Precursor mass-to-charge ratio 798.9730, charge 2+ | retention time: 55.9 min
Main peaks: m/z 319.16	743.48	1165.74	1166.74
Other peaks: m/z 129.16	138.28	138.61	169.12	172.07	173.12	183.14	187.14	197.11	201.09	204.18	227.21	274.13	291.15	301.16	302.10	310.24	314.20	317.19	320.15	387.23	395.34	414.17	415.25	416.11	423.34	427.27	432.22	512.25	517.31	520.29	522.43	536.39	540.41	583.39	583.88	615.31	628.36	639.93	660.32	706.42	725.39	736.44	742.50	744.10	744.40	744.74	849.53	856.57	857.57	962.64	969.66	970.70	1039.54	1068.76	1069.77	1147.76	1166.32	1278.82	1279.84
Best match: NGFLPVLIPESLLGK
Certainty: almost certain, 99%
Modifications: none
Formula: C76H125N17O20
Calculated mass: 1595.9287 Da
Cleavages seen: 10 of 14
Species: Nitrosopumilus maritimus
Order taken from the database: N1-G2, P9-E10, S11-L12, G14-K15
Assigned peaks: y11 at 1165.74 | b3 at 319.16 | y7 at 743.48 | y9 at 969.66 | y8 at 856.57 | y12 at 1278.82 | y11 2+ at 583.39 | b4 at 432.22 | b2 at 172.07 | y12 isotope at 1279.84 | y9 isotope at 970.70 | y10 at 1068.76 | b3-NH3 at 302.10 | a3 at 291.15 | y5 at 517.31 | b3-H2O at 301.16 | b5-NH3 at 512.25 | y8 isotope at 857.57 | y7-H2O at 725.39 | b4-NH3 at 415.25 | y11-H2O at 1147.76 | y2 at 204.18 | y12 2+ at 639.93 | y2-NH3 at 187.14 | y1-H2O at 129.16 | y10 isotope at 1069.77 | y3 at 317.19

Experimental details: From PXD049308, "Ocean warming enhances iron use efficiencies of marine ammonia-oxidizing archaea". The sample analysed here came from Nitrosopumilus maritimus SCM1. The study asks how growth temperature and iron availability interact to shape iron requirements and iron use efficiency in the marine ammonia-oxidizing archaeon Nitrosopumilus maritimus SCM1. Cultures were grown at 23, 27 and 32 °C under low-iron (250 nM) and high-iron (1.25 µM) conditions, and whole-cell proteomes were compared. Mid-exponential cells; proteins extracted by modified bead-beating method, trypsin digested; LC-MS/MS on Dionex nanoLC coupled to Thermo Orbitrap Fusion. The sample: strain: SCM1; material: whole cells; medium: trace metal clean medium with 1 mM ammonia. The sample was digested using trypsin. Instrument | Orbitrap Fusion. Fragment masses are of low resolution, good to about 0.5 m/z.